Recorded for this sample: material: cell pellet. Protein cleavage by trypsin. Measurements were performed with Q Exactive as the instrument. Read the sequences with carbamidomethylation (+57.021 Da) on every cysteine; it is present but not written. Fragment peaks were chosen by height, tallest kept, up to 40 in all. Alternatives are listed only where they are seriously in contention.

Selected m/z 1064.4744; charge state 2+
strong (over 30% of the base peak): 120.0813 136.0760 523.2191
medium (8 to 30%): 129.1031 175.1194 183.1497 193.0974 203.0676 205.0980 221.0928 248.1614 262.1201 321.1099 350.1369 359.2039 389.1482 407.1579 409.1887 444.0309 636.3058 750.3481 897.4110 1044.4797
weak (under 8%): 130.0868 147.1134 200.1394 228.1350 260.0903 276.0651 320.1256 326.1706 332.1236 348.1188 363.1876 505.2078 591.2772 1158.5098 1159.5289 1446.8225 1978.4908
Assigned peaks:
147.1134	y1 +K
248.1614	y2 +T
363.1876	y3 +D
523.2191	y4 +C
636.3058	y5 +I
750.3481	y6 +N
897.4110	y7 +F
1044.4797	y8 +F
203.0676	b2 +SD
350.1369	b3 +F
407.1579	b4 +G
129.1031	y1-H2O
130.0868	y1-NH3
505.2078	y4-H2O
332.1236	b3-H2O
389.1482	b4-H2O
193.0974	int GY-CO
200.1394	int LN-CO
205.0980	int FG
221.0928	int GY
228.1350	int LN
262.1201	int NF
276.0651	int CD
320.1256	int DFG
409.1887	int NFF
120.0813	imm. F
136.0760	imm. Y
Plausible peptides: {"SDFGYADTLNFFNICDTK": 0.99}
Modified residues: only the fixed ones; Calculated mass: 2126.9255 Da; Error: +4.1 ppm; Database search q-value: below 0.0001; Source protein: Methyl-accepting chemotaxis protein (HMPREF9195_00082, A0AA87NUZ2); Precursor neutral mass: 2126.934 Da; Residues the ladder does not order: S1-D2, Y5-N10